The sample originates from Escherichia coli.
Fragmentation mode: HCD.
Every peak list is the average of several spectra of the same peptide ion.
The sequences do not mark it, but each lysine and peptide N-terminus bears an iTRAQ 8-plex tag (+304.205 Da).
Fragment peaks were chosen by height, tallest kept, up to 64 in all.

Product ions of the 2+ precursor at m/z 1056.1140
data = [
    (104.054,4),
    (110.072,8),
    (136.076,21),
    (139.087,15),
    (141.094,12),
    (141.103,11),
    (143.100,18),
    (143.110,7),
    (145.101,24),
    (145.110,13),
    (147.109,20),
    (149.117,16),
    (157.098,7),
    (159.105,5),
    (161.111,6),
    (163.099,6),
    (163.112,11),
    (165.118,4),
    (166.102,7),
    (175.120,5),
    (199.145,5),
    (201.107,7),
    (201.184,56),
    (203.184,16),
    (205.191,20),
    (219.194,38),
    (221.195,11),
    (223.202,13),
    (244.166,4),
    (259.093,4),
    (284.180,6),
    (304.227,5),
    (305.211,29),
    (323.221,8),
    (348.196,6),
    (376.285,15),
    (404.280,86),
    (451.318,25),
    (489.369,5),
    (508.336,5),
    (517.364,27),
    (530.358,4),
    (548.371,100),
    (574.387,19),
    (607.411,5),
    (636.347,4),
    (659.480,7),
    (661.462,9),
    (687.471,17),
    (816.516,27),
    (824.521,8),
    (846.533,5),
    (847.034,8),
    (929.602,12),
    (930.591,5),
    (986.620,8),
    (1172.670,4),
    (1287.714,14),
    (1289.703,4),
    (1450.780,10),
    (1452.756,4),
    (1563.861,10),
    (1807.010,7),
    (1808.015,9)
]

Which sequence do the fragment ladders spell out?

The uncharged mass of the precursor at m/z 1056.1140 (2+) is 2110.213 Da.

The y-ion series, read from the C-terminus, with a start of 19.018 (water plus a proton):
y1 451.318: +432.300 = K(+304.21)
y2 548.371: +97.053 = P
y3 661.462: +113.091 = L/I
y4 824.521: +163.059 = Y
Step from the last y ion to MH+: 1286.70 = unidentified residues

b series, read from the N-terminus, beginning at a proton (1.007):
b1 404.280: +403.273 = V with the terminal +304.21
b2 517.364: +113.084 = L/I
b3 574.387: +57.023 = G
b4 687.471: +113.084 = L/I
b5 816.516: +129.045 = E
b6 929.602: +113.086 = L/I
b7 986.620: +57.018 = G
b9 1172.670: +186.050 = possibly A + D, or E + G
b10 1287.714: +115.044 = D
b11 1450.780: +163.066 = Y
b12 1563.861: +113.081 = L/I
From the last b ion to the whole peptide (MH+, less water): 529.35 = possibly K(+304.21) + P

These singly charged ions give only part of the sequence: VLGLELG[186.050]DYLPK. I and L are not distinguished.

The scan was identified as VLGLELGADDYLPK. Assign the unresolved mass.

The gap of 186.050 is AD, calculated 186.064.
Whole peptide: calculated 2110.214 Da, measured 2110.213.

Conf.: 98%
What each peak is: 548.371: y2 | 404.280: b1 | 305.211: intact tag | 517.364: b2 | 816.516: b5 | 451.318: y1 | 136.076: Imm-Y | 574.387: b3 | 687.471: b4 | 376.285: a1 | 1287.714: b10 | 929.602: b6 | 1450.780: b11 | 1563.861: b12 | 661.462: y3 | 986.620: b7 | 824.521: y4 | 659.480: a4 | 930.591: b6 isotope | 489.369: a2 | 1172.670: b9 | 530.358: y2-H2O